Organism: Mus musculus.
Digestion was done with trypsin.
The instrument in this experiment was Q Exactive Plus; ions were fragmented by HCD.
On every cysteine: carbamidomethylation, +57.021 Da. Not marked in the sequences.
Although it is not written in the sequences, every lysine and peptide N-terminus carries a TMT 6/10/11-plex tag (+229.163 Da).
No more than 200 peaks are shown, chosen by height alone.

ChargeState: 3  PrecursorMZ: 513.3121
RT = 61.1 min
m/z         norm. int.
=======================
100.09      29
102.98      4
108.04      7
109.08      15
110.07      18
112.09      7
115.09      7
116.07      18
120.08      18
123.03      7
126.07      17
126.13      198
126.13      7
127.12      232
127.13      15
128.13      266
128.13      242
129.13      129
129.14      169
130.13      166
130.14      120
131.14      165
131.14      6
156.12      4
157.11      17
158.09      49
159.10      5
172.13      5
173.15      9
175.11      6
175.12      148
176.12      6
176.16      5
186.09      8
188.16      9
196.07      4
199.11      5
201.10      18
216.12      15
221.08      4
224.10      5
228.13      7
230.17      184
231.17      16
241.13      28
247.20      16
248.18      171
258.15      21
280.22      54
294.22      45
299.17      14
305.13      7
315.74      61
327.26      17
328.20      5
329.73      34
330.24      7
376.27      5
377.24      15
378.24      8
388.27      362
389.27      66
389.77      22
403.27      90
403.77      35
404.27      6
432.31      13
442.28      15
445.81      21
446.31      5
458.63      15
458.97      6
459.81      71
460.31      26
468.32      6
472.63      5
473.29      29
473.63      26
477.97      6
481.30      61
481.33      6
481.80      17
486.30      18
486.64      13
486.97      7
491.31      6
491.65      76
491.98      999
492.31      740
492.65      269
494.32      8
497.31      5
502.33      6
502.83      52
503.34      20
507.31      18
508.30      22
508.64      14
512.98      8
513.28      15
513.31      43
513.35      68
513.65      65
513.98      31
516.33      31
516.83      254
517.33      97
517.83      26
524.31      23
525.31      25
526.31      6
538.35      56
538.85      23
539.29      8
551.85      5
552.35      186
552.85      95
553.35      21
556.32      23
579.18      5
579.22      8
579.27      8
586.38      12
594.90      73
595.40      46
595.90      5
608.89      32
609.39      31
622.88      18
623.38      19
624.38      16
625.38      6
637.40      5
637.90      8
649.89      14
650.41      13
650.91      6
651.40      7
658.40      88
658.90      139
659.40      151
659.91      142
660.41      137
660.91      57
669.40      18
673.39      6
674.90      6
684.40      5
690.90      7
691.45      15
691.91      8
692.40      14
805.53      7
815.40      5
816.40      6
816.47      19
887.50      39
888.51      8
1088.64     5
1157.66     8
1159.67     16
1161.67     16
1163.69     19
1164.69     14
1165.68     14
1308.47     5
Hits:
1) KAFLNAIM(ox)R	99%
Modified residues: oxidation on M8 | Error: -4.6 ppm | Bonds covered: 8 of 8 | Order not fixed by the main ion series: none
Explained peaks:
  112.09 immonium R-NH3
  120.08 immonium F
  126.13 reporter
  126.13 reporter
  127.12 reporter
  127.13 reporter
  128.13 reporter
  128.13 reporter
  129.13 reporter
  129.14 reporter
  130.13 reporter
  130.14 reporter
  131.14 reporter
  131.14 reporter
  157.11 y1-H2O
  158.09 y1-NH3
  175.12 y1
  176.12 y1 isotope
  230.17 intact tag
  231.17 intact tag isotope
  258.15 y2-CH4SO
  294.22 b1 2+
  299.17 LNA internal
  305.13 y2-NH3
  329.73 b2 2+
  330.24 b2 2+ isotope
  403.27 b3 2+
  403.77 b3 2+ isotope
  404.27 b3 2+ 2nd isotope
  442.28 y4-CH4SO
  459.81 b4 2+
  460.31 b4 2+ isotope
  491.98 precursor-CH4SO 3+
  492.31 precursor-CH4SO 3+ isotope
  492.65 precursor-CH4SO 3+ 2nd isotope
  507.31 precursor-H2O 3+
  513.31 precursor 3+
  513.65 precursor 3+ isotope
  513.98 precursor 3+ 2nd isotope
  516.83 b5 2+
  517.33 b5 2+ isotope
  517.83 b5 2+ 2nd isotope
  552.35 b6 2+
  552.85 b6 2+ isotope
  553.35 b6 2+ 2nd isotope
  556.32 y5-CH4SO
  608.89 b7 2+
  609.39 b7 2+ isotope
  669.40 y6-CH4SO
  805.53 b3
  816.47 y7-CH4SO
  887.50 y8-CH4SO
  888.51 y8-CH4SO isotope